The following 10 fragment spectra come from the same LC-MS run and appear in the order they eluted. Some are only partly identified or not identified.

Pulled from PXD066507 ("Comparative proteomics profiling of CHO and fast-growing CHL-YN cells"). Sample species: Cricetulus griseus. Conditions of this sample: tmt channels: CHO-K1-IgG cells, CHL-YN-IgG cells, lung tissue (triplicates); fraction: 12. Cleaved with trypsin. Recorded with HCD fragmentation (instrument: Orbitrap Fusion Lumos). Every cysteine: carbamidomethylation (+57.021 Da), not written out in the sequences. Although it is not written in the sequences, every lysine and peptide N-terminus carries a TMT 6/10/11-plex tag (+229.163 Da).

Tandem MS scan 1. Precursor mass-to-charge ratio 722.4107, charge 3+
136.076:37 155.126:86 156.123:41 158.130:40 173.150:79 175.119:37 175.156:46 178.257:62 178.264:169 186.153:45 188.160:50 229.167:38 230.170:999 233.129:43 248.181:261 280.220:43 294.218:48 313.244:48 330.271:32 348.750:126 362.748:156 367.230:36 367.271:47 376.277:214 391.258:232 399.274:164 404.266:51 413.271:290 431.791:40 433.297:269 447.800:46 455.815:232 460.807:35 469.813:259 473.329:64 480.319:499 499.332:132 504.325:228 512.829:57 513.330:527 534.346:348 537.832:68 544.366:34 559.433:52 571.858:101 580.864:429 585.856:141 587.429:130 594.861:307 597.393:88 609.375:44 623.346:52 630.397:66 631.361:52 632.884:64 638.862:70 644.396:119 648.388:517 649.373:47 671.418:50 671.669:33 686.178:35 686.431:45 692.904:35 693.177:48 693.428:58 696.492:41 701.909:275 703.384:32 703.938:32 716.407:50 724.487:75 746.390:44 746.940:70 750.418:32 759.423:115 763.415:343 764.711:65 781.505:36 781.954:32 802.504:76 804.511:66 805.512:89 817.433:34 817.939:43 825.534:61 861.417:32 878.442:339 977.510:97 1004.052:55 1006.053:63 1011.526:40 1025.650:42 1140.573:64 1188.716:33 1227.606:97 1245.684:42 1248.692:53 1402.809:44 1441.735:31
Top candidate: KHTLSYVDN[+0.9840]NTGK
Match confidence: fairly confident
Other candidates: KHTLSYVDNN[+0.9840]TGK [doubtful]
Bonds covered: 12 of 12
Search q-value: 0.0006
Ions assigned (first sequence): immonium Y (136.076), cleaved tag (230.170), b1++ (294.218), b2++ (362.748), y1 (376.277), b3-H2O++ (404.266), b3++ (413.271), y2 (433.297), b4-H2O++ (460.807), b4++ (469.813), b5-H2O++ (504.325), b5++ (513.330), y3 (534.346), a1 (559.433), b6-H2O++ (585.856), b1 (587.429), b6++ (594.861), y4-NH3 (631.361), b7++ (644.396), y4 (648.388), b8-H2O++ (692.904), a2 (696.492), b8++ (701.909), precursor-H2O+++ (716.407), b2 (724.487), y5-NH3 (746.390), b9-H2O++ (750.418), b9++ (759.423), y5 (763.415), b3 (825.534), y6-NH3 (861.417), y6 (878.442), y7 (977.510), b5 (1025.650), y8 (1140.573), b6 (1188.716), y9 (1227.606), b8 (1402.809), y11 (1441.735)

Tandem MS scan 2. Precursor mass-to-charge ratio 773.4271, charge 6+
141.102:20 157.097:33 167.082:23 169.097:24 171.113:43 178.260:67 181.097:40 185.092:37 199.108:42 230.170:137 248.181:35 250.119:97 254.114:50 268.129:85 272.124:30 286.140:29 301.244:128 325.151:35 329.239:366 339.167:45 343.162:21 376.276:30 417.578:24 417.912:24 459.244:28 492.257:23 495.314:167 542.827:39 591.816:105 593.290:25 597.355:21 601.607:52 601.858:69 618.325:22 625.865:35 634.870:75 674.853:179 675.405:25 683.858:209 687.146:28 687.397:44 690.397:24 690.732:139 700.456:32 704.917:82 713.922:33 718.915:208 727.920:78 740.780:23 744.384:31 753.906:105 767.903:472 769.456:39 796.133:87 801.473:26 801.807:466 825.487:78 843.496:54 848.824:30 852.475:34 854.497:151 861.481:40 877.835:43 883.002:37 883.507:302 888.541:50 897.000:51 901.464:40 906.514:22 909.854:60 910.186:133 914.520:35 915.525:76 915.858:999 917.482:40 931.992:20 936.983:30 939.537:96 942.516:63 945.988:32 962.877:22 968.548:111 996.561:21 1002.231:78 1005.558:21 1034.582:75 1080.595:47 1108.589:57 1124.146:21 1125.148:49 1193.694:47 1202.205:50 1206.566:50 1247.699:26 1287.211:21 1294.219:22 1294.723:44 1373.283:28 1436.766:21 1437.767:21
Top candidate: VPS[+79.9663]PARPPAPSPAPTSAPSSAPSVSTRPQKPPRPAPMAK
Match confidence: confident
Bonds covered: 20 of 38
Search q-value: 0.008
Ions assigned: internal PA-CO (141.102), internal PS-CO (157.097), internal PS-H2O (167.082), internal PA (169.097), internal PT-CO (171.113), internal PT-H2O (181.097), internal PS (185.092), internal PT (199.108), cleaved tag (230.170), internal PSS-H2O (254.114), internal PTS-H2O (268.129), internal PSS (272.124), internal PTS (286.140), a1 (301.244), b1 (329.239), internal SAPS (343.162), y1 (376.276), b6++ (459.244), b3-H3PO4 (495.314), b9-H3PO4++ (542.827), b9++ (591.816), b3 (593.290), y9++ (597.355), b11-H3PO4++ (634.870), b11-H2O++ (674.853), y4 (675.405), b11++ (683.858), b13-H3PO4++ (718.915), b13++ (767.903), y17+++ (769.456), y18+++ (801.807), y19+++ (825.487), y6 (843.496), y20+++ (854.497), b16-H3PO4++ (861.481), y21+++ (883.507), y12++ (888.541), b17-H3PO4++ (897.000), b16-H2O++ (901.464), y22+++ (915.858), b6 (917.482), b17-H2O++ (936.983), y23+++ (939.537), b17++ (945.988), y24+++ (968.548), y25+++ (1002.231), y26+++ (1034.582), y9 (1193.694), y18++ (1202.205), y22++ (1373.283)

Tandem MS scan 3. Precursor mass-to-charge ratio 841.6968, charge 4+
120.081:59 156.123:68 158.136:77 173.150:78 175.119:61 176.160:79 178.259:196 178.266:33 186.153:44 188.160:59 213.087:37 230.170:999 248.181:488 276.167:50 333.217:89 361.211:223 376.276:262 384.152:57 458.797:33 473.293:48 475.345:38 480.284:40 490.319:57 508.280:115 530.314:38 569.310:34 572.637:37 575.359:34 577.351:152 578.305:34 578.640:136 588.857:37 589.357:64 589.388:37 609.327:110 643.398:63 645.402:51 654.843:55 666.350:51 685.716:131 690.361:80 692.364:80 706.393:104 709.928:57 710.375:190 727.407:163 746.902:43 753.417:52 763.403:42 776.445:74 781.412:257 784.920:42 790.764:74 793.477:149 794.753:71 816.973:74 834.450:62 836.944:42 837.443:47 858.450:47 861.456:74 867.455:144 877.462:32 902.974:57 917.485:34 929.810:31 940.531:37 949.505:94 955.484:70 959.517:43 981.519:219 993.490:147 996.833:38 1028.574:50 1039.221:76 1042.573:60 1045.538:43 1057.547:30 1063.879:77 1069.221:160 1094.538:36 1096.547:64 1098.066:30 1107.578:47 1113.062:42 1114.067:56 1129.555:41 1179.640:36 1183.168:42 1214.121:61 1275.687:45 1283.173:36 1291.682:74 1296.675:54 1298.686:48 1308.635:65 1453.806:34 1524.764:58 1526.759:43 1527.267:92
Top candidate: MFTTAPDTVDKEDKDFQESNK via the M+1 peak
Match confidence: confident
Bonds covered: 17 of 20
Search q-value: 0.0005
Ions assigned: immonium F (120.081), cleaved tag (230.170), a1 (333.217), b1 (361.211), y1 (376.276), y2-NH3 (473.293), a2 (480.284), y2 (490.319), b2 (508.280), y3 (577.351), b3 (609.327), y11+++ (685.716), b4-H2O (692.364), y4 (706.393), b4 (710.375), y8++ (727.407), a5 (753.417), b5-H2O (763.403), b5 (781.412), y9++ (784.920), y14+++ (790.764), b15+++ (794.753), y5 (834.450), precursor-H2O++++ (836.944), y16+++ (861.456), b13++ (955.484), y6 (981.519), b7 (993.490), b8 (1094.538), y7 (1096.547), y16-NH3++ (1283.173), y16++ (1291.682), b10 (1308.635), y8 (1453.806)

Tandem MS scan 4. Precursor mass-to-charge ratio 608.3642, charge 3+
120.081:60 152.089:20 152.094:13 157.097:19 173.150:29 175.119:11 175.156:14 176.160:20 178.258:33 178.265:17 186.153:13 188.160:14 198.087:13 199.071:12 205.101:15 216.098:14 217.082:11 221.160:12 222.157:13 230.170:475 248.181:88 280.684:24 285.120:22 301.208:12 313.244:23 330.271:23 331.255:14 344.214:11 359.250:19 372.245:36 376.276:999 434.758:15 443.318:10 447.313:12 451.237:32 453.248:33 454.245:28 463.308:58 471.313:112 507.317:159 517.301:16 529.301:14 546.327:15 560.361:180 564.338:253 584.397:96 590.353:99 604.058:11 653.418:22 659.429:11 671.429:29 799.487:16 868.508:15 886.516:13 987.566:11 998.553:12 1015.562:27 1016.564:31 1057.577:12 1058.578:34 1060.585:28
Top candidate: AAVISQSEFVPSK via the M+2 peak
Match confidence: fairly confident
Bonds covered: 12 of 12
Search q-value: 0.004
Ions assigned: immonium F (120.081), internal SQ-H2O (198.087), internal SE-H2O (199.071), internal SQ (216.098), internal SE (217.082), cleaved tag (230.170), y3++ (280.684), b1 (301.208), y1-NH3 (359.250), b2 (372.245), y1 (376.276), a3 (443.318), y2 (463.308), b3 (471.313), y3 (560.361), b4 (584.397), b5-H2O (653.418), y4 (659.429), b5 (671.429), b6 (799.487), b7-H2O (868.508), b7 (886.516), a8 (987.566), b8 (1015.562), b8 M+1 (1016.564)

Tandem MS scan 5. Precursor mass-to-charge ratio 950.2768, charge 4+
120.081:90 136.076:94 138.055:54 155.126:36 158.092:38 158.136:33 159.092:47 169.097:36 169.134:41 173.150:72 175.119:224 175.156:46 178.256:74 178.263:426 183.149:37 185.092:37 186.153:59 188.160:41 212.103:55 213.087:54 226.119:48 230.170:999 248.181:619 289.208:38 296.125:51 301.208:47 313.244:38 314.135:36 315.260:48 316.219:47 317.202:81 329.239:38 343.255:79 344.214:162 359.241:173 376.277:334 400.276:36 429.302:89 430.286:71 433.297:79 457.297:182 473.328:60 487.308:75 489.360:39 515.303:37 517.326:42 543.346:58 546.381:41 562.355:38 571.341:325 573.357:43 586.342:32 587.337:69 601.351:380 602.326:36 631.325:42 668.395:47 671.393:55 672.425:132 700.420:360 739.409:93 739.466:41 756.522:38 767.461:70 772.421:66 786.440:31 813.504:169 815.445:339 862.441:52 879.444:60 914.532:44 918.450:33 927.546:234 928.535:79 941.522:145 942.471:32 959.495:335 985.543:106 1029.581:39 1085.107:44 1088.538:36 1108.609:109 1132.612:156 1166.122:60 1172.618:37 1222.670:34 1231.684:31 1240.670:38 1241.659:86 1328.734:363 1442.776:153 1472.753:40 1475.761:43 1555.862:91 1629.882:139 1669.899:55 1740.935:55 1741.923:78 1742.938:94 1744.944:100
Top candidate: SLGNVINPDTIIN[+0.9840]GGKDPSKEPPYGADALR via the M+1 peak
Match confidence: fairly confident
Other candidates: SLGNVINPDTIINGGKDPSKEPPYGADALR via the M+2 peak [doubtful]
Bonds covered: 18 of 29
Ions assigned (first sequence): immonium Y (136.076), y1-NH3 (158.092), y1 (175.119), cleaved tag (230.170), a1 (289.208), internal PDT-H2O (296.125), internal PDT (314.135), b1 (317.202), y3 (359.241), b2 (430.286), b3 (487.308), a4 (573.357), internal N[+0.9840]GGK (587.337), b4 (601.351), y6 (602.326), internal PSKE (671.393), a5 (672.425), b5 (700.420), y17+++ (739.409), b6 (813.504), y13++ (815.445), y8 (862.441), b7 (927.546), y9-NH3 (942.471), y9 (959.495), y10 (1088.538), y17++ (1108.609), y18++ (1166.122), y19++ (1222.670), b10 (1240.670), y13 (1629.882), y29++ (1740.935)

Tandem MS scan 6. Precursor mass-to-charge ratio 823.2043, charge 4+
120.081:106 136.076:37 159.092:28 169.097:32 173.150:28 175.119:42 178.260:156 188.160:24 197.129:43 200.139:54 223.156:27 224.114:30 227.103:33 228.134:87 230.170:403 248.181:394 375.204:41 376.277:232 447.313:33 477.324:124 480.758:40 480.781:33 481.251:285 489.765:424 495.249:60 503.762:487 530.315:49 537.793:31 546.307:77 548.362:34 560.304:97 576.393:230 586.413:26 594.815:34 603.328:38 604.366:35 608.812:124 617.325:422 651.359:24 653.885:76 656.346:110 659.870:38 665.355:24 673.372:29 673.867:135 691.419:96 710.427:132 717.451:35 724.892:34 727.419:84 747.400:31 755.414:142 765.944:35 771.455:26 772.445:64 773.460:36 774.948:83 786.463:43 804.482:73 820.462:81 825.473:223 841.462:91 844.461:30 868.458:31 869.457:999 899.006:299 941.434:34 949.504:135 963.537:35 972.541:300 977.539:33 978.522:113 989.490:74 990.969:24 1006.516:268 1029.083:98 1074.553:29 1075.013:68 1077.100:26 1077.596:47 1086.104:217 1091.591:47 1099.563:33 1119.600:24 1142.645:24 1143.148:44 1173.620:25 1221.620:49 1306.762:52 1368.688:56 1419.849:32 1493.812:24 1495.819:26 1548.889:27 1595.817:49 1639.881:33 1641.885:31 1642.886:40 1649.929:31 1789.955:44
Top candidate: not identified

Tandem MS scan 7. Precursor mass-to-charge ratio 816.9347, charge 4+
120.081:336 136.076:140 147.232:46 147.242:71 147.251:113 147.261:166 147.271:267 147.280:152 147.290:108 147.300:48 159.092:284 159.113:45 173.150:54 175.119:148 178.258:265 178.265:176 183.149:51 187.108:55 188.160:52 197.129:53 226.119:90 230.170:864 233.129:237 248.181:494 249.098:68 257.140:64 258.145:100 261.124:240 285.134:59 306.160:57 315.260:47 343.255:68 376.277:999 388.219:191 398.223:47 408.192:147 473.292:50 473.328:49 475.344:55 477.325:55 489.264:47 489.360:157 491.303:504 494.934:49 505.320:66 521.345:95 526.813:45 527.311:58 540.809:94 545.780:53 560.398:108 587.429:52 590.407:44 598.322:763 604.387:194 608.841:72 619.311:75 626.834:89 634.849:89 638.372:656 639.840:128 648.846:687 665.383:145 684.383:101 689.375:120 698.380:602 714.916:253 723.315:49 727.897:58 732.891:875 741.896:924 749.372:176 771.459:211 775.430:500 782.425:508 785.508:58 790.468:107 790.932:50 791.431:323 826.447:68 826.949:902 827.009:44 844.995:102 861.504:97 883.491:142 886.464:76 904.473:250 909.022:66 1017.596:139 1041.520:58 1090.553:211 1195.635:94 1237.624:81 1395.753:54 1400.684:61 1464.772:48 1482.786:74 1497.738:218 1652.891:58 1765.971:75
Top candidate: KYSNEDTVSVALPYFWEHFDK via the M+2 peak
Match confidence: confident
Bonds covered: 17 of 20
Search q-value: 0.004
Ions assigned: immonium F (120.081), immonium Y (136.076), immonium W (159.092), internal VS-CO (159.113), internal VS (187.108), cleaved tag (230.170), internal PY-CO (233.129), internal HF-CO (257.140), internal SVA (258.145), internal PY (261.124), internal HF (285.134), y1 (376.277), y4++ (388.219), internal PYF (408.192), y2-H2O (473.292), y2 (491.303), b5++ (540.809), y6++ (545.780), b1 (587.429), b6++ (598.322), y7++ (619.311), y3 (638.372), b7-H2O++ (639.840), b7++ (648.846), b8-H2O++ (689.375), b8++ (698.380), internal PYFWE (723.315), b9-H2O++ (732.891), b9++ (741.896), y9++ (749.372), y4 (775.430), b10-H2O++ (782.425), b10++ (791.431), b11++ (826.949), b12++ (883.491), y5-H2O (886.464), y5 (904.473), y6 (1090.553), b6 (1195.635), y7 (1237.624), b8 (1395.753), y8 (1400.684), b9-H2O (1464.772), b9 (1482.786), y9 (1497.738), b11 (1652.891), b12 (1765.971)

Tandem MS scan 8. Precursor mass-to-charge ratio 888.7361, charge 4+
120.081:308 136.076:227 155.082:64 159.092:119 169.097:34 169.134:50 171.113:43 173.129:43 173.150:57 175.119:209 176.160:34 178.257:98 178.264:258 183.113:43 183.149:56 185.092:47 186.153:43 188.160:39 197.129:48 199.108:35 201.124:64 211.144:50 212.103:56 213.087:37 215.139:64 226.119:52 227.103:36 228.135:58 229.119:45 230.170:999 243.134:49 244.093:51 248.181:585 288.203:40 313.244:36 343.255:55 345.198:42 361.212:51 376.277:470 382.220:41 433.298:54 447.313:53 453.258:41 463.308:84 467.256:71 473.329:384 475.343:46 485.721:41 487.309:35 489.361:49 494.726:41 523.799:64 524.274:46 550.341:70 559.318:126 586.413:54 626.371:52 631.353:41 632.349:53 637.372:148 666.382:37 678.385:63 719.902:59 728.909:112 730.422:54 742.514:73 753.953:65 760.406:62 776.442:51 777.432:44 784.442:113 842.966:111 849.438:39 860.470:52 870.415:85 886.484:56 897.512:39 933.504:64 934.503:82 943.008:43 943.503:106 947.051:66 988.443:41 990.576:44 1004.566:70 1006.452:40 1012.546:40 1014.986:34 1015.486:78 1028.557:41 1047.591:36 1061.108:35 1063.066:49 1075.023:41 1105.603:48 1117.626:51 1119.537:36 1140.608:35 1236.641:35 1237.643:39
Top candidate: FKLEESYTLN[+0.9840]SNLGSLGVQDLFSSSK
Match confidence: fairly confident
Bonds covered: 13 of 25
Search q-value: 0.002
Ions assigned: immonium F (120.081), immonium Y (136.076), cleaved tag (230.170), y1 (376.277), y2 (463.308), y3 (550.341), y4 (637.372), b7++ (678.385), b8-H2O++ (719.902), b8++ (728.909), b9-H2O++ (776.442), y5 (784.442), b10++ (842.966), b11++ (886.484), y16++ (934.503), b12++ (943.503), y7 (1012.546), b14++ (1028.557), b15-H2O++ (1063.066), y8 (1140.608)

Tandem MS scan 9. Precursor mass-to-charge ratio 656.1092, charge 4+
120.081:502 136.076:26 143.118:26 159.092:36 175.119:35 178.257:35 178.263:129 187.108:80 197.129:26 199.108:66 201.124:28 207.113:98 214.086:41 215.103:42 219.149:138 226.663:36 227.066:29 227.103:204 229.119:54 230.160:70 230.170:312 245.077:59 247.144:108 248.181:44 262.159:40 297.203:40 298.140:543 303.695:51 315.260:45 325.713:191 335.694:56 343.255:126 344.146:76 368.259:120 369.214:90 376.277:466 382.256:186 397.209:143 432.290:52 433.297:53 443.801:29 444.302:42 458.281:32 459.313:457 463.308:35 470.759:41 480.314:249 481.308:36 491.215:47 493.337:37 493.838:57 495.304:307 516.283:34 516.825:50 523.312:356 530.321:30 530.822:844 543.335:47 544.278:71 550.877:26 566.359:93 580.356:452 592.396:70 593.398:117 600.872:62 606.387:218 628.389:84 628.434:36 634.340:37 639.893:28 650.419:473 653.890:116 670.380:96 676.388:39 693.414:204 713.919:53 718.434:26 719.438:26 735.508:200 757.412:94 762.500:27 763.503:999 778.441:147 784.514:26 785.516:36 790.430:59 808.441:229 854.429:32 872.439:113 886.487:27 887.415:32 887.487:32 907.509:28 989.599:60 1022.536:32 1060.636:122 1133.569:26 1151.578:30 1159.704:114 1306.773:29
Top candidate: IHLGIPEAVFVEDVDSFM[+15.9949]K via the M+1 peak
Match confidence: confident
Bonds covered: 14 of 18
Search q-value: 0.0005
Ions assigned: immonium F (120.081), internal DV-CO (187.108), internal PE-CO (199.108), internal VE-CO (201.124), internal DV (215.103), internal VF-CO (219.149), internal ED-H2O (227.066), internal PE (227.103), internal VE (229.119), y2-CH4SO++ (230.160), cleaved tag (230.170), internal ED (245.077), internal VF (247.144), y2++ (262.159), b3++ (297.203), internal PEA (298.140), y3-CH4SO++ (303.695), a1 (315.260), b4++ (325.713), y3++ (335.694), b1 (343.255), internal VED (344.146), y1 (376.277), b5++ (382.256), internal GIPE (397.209), y2-CH4SO (459.313), b2 (480.314), internal FVED (491.215), b7++ (495.304), y2 (523.312), b8++ (530.822), internal PEAVF (544.278), b9++ (580.356), b3 (593.398), b4 (650.419), b10++ (653.890), y3 (670.380), y4-CH4SO (693.414), a5 (735.508), y4 (757.412), b5 (763.503), y5-CH4SO (808.441), y5-H2O (854.429), y5 (872.439), y6-CH4SO (907.509), b7 (989.599), y7-CH4SO (1022.536), b8 (1060.636), y8-CH4SO (1151.578), b9 (1159.704), b10 (1306.773)

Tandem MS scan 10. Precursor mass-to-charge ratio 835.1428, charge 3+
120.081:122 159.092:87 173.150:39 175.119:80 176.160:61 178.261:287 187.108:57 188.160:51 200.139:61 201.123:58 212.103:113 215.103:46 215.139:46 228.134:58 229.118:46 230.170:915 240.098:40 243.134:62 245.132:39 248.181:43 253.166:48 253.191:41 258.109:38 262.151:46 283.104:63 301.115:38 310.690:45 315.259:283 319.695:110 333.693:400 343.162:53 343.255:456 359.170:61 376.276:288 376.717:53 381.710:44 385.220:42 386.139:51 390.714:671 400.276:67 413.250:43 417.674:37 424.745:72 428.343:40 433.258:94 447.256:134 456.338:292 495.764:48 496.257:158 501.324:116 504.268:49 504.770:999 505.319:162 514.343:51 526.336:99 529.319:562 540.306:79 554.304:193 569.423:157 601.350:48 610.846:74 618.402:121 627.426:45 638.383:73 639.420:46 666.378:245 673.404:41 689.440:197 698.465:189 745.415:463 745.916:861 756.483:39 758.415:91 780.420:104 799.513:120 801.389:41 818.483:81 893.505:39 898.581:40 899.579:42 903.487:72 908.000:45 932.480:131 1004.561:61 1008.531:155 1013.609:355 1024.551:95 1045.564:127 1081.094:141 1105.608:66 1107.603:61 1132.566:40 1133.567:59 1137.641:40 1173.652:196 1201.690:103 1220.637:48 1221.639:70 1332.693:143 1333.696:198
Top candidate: IILETVDIRDTWEALEK via the M+1 peak
Match confidence: tentative
Other candidates: IILETVDIR[+0.9840]DTWEALEK [doubtful]
Ions assigned (first sequence): immonium W (159.092), cleaved tag (230.170), y2++ (253.166), a1 (315.259), b1 (343.255), y1 (376.276), internal DIR (385.220), a2 (428.343), b2 (456.338), y2 (505.319), b3 (569.423), y3 (618.402), y4 (689.440), b4 (698.465), y10++ (745.415), y10++ M+1 (745.916), b5 (799.513), y5 (818.483), b6 (898.581), b6 M+1 (899.579), y6 (1004.561), b7 (1013.609), y7 (1105.608), y8 (1220.637), y8 M+1 (1221.639)